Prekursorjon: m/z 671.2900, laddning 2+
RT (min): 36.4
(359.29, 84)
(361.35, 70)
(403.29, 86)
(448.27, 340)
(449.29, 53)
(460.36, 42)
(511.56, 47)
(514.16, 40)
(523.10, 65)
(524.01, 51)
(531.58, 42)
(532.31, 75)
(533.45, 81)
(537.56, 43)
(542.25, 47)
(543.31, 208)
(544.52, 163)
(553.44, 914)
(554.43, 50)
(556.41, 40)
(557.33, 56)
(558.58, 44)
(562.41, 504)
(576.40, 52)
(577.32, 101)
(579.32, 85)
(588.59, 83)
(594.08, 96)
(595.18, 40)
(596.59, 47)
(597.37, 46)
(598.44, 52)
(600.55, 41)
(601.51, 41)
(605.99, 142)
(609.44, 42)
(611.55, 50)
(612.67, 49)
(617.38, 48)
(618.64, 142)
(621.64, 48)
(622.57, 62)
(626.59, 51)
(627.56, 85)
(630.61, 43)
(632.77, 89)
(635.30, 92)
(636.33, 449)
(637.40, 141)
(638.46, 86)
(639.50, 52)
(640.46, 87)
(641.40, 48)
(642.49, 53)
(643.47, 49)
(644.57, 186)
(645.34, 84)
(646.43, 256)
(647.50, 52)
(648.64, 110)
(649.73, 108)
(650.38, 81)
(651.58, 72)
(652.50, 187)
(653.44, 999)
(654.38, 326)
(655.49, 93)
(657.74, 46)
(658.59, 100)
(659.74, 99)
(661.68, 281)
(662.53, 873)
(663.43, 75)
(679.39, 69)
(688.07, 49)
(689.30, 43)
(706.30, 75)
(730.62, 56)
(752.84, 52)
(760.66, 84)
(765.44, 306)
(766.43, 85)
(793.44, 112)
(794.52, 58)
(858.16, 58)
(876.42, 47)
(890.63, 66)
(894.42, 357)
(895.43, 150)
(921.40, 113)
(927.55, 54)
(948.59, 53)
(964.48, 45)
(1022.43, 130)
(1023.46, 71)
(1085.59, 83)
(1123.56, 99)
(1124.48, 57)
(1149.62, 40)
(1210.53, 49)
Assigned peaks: y3 361.35 | y4 or b4 448.27 | y10-18^2 553.44 | y10^2 562.41 | b5 577.32 | y5 579.32 | y11^2 605.99 | y6 636.33 | y6 13C 637.40 | parent-18^2 662.53 | b6 706.30 | y7 765.44 | y7 13C 766.43 | y8 894.42 | y8 13C 895.43 | b9-17 964.48 | y9 1022.43 | y9 13C 1023.46 | y10 1123.56 | y10 13C 1124.48 | y11 1210.53
Hits:
#1 MSTQEEGMSSVR (confidence 0.99)
Elemental formula: C51H88N16O22S2
Order not fixed by the main ion series: M8-S9, S10-R12

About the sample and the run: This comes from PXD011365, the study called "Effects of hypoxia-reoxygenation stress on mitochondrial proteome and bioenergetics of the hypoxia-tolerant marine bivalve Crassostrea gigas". Source species: Magallana gigas. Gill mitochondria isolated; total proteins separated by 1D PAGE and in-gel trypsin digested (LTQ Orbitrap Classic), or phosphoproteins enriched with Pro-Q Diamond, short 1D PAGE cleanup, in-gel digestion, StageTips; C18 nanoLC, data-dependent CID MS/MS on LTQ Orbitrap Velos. The peptides come from proteins digested with trypsin. Dissociation method: CID. The fragment scans are low resolution (about ±0.5 m/z).